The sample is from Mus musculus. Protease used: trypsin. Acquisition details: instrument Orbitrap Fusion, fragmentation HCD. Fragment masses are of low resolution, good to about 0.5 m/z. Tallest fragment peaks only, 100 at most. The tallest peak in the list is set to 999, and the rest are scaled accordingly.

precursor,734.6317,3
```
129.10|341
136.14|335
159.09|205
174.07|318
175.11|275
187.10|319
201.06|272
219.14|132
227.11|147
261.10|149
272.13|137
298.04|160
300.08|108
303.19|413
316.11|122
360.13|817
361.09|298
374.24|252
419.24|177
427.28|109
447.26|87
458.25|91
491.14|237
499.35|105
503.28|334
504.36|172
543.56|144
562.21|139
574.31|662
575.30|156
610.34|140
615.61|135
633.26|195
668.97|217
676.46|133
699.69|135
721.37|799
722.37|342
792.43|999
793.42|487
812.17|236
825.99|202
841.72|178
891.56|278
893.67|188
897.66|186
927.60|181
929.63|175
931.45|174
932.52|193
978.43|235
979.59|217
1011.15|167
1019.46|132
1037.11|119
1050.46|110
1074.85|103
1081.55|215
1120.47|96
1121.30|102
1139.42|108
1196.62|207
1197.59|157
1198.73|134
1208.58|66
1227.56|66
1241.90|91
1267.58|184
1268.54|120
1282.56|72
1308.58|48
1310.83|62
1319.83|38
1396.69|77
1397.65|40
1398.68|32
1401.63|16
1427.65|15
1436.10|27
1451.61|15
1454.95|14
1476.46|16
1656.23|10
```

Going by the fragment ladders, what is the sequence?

For precursor m/z 734.6317 and charge 3+: neutral mass 2200.873 Da.

y fragments, read from the C-terminus, starting with one water and one proton (19.018):
y1 175.11: +156.09 = R
y2 303.19: +128.08 = K/Q
y3 374.24: +71.05 = A
y4 503.28: +129.04 = E
y5 574.31: +71.03 = A
y6 721.37: +147.06 = F
y7 792.43: +71.06 = A
y8 891.56: +99.13 = V
y9 978.43: +86.87 = S
y10 1081.55: +103.12 = C
y11 1196.62: +115.07 = D
y12 1267.58: +70.96 = A
y13 1396.69: +129.11 = E
Delta (MH+ - last y): 805.19 = a gap (residues unknown)

We read the b series from the N-terminus, starting from a proton (1.007):
b ion 174.07: +173.06 = a gap (residues unknown)
b ion 360.13: +186.06 = tentatively W, or A + D, or E + G, or S + V, order unknown
b ion 491.14: +131.01 = M
b ion 1121.30: +630.16 = a gap (residues unknown)

b 491.14 plus y 1396.69 differs from the neutral mass plus two protons by 315.06 = tentatively E + W, order unknown

That gives [173.06][186.06]M[315.06]EADCSVAFAEA(K/Q)R; these steps do not settle the rest.

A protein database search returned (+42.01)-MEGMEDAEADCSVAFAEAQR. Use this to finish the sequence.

173.06 Da is (+42.01)-M, whose residues add up to 173.051.
186.06 Da is EG, whose residues add up to 186.064.
315.06 Da is EDA, whose residues add up to 315.107.
Peptide mass: 2200.871 Da (calculated).

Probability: 99%
Labelled peaks: b1+ 174.07; y1+ 175.11; y2+ 303.19; b3+ 360.13; y3+ 374.24; b4+ 491.14; y4+ 503.28; y5+ 574.31; y5+ iso1 575.30; y6+ 721.37; y6+ iso1 722.37; y7+ 792.43; y7+ iso1 793.42; y8+ 891.56; y9+ 978.43; y10+ 1081.55; b10+ 1121.30; y11+ 1196.62; y11+ iso1 1197.59; y12+ 1267.58; y12+ iso1 1268.54; y13+ 1396.69; y13+ iso1 1397.65